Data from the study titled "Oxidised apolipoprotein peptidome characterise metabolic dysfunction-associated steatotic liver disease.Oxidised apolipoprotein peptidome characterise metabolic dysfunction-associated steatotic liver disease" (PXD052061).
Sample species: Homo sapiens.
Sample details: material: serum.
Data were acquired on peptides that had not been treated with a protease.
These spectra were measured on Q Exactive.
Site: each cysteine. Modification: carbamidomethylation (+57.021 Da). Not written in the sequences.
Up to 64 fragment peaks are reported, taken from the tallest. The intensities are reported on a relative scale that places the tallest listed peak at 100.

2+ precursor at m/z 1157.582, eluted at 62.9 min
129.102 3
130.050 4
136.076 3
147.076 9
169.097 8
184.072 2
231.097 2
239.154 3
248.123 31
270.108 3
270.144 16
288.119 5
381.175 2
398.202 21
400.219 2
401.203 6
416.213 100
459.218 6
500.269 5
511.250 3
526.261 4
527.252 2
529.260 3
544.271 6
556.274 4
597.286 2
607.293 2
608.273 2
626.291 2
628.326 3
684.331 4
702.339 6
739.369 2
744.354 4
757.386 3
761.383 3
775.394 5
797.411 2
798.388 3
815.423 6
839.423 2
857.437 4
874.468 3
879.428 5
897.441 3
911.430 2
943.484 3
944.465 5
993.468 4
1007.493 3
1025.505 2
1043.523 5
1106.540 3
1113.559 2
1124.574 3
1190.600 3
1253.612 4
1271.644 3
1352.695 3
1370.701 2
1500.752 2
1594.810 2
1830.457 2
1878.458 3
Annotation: 130.050 y1-NH3+; 136.076 immonium Y; 147.076 y1+; 169.097 int. PA; 231.097 y2-NH3+; 248.123 y2+; 270.108 b3-H2O+; 270.144 int. PAT; 288.119 b3+; 398.202 y4-H2O+; 400.219 int. LGTQ; 401.203 b4+; 416.213 y4+; 500.269 b5+; 511.250 int. FLSY; 526.261 y5-H2O+; 527.252 y5-NH3+; 544.271 y5+; 597.286 b6-NH3+; 684.331 y7-H2O+; 702.339 y7+; 744.354 b7-NH3+; 761.383 b7+; 797.411 y8-H2O+; 798.388 y8-NH3+; 815.423 y8+; 857.437 b8-NH3+; 874.468 b8+; 943.484 b9-H2O+; 944.465 y9+; 1043.523 y10+; 1106.540 b10-H2O+; 1190.600 y11+; 1253.612 b11-H2O+; 1352.695 b12-H2O+; 1370.701 b12+; 1594.810 b14-H2O+
Best hit: GTELVNFLSYFVELGTQPATQ (99%)
PTMs: none | Monoisotopic mass: 2313.1529 Da | Share of listed intensity explained: 79% | Cleavages seen: 14 of 20 | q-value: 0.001 | Protein: Apolipoprotein A-II (APOA2, P02652)